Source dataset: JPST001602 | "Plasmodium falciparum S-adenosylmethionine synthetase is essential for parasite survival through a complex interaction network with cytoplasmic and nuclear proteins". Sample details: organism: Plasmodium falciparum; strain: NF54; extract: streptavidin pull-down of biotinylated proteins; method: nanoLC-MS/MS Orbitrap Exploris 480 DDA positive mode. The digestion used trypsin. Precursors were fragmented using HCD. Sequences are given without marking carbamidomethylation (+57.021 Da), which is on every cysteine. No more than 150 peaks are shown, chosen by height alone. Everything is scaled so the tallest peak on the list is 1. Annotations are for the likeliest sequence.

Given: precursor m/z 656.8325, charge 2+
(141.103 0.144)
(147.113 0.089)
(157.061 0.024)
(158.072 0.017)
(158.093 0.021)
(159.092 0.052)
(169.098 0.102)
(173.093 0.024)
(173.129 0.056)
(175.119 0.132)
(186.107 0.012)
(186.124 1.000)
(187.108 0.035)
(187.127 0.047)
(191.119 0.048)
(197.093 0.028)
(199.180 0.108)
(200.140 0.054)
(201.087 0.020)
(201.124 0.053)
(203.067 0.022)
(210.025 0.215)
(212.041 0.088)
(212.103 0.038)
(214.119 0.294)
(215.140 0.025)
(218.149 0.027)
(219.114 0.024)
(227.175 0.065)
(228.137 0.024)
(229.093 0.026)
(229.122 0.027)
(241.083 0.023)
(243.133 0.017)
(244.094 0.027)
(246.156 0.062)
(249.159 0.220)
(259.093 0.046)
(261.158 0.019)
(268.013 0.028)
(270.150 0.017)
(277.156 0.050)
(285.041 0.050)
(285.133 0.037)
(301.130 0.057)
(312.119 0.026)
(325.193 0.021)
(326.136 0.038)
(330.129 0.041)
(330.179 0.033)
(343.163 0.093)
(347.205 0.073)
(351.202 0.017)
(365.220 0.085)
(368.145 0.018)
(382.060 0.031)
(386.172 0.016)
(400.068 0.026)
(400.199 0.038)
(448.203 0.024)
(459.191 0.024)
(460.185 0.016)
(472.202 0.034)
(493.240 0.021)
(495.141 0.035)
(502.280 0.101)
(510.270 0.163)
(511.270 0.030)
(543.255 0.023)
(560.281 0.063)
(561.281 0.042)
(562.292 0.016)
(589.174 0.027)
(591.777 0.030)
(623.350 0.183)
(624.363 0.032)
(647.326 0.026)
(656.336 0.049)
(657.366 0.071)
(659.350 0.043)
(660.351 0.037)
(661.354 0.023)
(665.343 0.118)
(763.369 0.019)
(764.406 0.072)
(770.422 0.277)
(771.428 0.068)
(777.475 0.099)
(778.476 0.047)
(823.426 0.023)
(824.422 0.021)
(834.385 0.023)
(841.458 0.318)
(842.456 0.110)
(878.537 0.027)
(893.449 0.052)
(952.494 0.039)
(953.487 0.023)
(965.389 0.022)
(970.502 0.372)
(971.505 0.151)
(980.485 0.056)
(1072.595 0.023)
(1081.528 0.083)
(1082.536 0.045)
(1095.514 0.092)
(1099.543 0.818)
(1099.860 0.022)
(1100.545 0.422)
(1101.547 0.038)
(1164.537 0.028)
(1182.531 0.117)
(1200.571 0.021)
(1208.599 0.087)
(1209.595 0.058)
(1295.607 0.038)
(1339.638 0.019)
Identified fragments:
y1	175.119
y2	246.156
y3	347.205
y4	510.270
y5	623.350
y6	770.422
y7	841.458
y8	970.502
y9	1099.543
b2	214.119
b3	343.163
b4	472.202
y1-NH3	158.093
y3-NH3	330.179
y4-NH3	493.240
y8-H2O	952.494
y9-H2O	1081.528
b2-NH3	197.093
b3-NH3	326.136
a2	186.124
int TA	173.093
int AF-CO	191.119
int EA	201.087
int AF	219.114
int EE-H2O	241.083
int LY-CO	249.159
int EE	259.093
int FL	261.158
int LY	277.156
int EEA-H2O	312.119
int EEA	330.129
a2 isotope	187.127
y4 isotope	511.270
y6 isotope	771.428
y7 isotope	842.456
y8 isotope	971.505
y9-H2O isotope	1082.536
y9 isotope	1100.545
y9 2nd isotope	1101.547
Best candidate: NVEEAFLYTAR
Probability: 0.99
Could also be: none close
Cleavages seen: 9 of 10 | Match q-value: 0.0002 | Measured neutral mass: 1311.650 Da | Order taken from the database: N1-V2